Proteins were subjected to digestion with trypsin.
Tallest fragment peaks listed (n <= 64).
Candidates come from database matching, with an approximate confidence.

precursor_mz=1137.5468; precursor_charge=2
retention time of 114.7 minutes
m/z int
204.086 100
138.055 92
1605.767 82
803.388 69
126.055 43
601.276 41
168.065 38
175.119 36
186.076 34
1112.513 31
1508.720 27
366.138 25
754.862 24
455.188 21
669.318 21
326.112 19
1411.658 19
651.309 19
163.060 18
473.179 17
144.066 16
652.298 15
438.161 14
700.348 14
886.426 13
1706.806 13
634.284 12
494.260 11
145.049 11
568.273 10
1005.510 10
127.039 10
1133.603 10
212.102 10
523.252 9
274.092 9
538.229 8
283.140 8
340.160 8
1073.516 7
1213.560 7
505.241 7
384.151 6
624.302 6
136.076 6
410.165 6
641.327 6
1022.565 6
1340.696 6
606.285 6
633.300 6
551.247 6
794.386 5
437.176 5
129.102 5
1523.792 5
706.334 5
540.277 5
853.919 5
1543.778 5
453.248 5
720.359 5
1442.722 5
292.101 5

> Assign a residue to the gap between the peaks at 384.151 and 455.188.
Here the gap is 71.037, a match for alanine (A) with its residue mass of 71.037.

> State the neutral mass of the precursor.
M = (m/z − 1.00728) × 2 = 2273.079 Da.

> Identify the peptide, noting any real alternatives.
DGPNALTPPPTTPEWVKFC[Trioxidation]R, probable, 90%

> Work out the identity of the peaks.
175.119	y1
212.102	internal-PN
283.140	internal-PNA
326.112	y2
340.160	internal-GPNA
366.138	b4-H2O
384.151	b4
437.176	b5-H2O
438.161	b5-NH3
455.188	b5
473.179	y3
494.260	internal-PPPTT
540.277	a6
551.247	b6-NH3
568.273	b6
601.276	y4
641.327	a7
651.309	b7-H2O
652.298	b7-NH3
669.318	b7
700.348	y5
706.334	y11²⁺
754.862	y12²⁺
794.386	y13-H2O²⁺
803.388	y13²⁺
853.919	y14²⁺
886.426	y6
1112.513	y8
1213.560	y9
1411.658	y11
1508.720	y12
1605.767	y13
1706.806	y14

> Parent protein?
Sodium/potassium-transporting ATPase subunit alpha-1 (Atp1a1, Q8VDN2), residues 75 to 94; it is shared, with other genes numbering 2.

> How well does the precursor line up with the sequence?
Taking 1137.5466 as the calculated m/z, the error equals +0.2 ppm.